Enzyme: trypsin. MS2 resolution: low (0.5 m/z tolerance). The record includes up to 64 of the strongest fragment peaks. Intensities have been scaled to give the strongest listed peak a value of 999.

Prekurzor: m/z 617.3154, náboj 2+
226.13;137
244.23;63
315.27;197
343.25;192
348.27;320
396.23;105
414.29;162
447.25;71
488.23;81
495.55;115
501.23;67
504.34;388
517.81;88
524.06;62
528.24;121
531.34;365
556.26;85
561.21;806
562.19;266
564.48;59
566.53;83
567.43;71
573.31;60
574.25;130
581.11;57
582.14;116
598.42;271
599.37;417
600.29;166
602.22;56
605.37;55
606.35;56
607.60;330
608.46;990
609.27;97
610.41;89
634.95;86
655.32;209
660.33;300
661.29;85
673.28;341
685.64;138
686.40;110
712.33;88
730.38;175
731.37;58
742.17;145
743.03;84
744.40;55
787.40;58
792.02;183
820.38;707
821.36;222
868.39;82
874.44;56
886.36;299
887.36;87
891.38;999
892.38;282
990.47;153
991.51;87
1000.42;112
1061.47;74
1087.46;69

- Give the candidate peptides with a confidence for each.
  ATAVAC[Carbamidomethyl]VGGVNSK [confident]

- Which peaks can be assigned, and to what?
  348.27: y3, 447.25: y4, 504.34: y5, 561.21: y6, 660.33: y7, 820.38: y8, 891.38: y9, 990.47: y10, 1061.47: y11, 531.34: y11++, 244.23: b3, 343.25: b4, 414.29: b5, 574.25: b6, 673.28: b7, 730.38: b8, 787.40: b9, 886.36: b10, 1000.42: b11, 1087.46: b12, 874.44: y9-NH3, 226.13: b3-H2O, 396.23: b5-H2O, 556.26: b6-H2O, 655.32: b7-H2O, 712.33: b8-H2O, 868.39: b10-H2O, 315.27: a4, 608.46: p-H2O++, 562.19: y6 isotope, 661.29: y7 isotope, 731.37: b8 isotope, 821.36: y8 isotope, 887.36: b10 isotope, 892.38: y9 isotope, 991.51: y10 isotope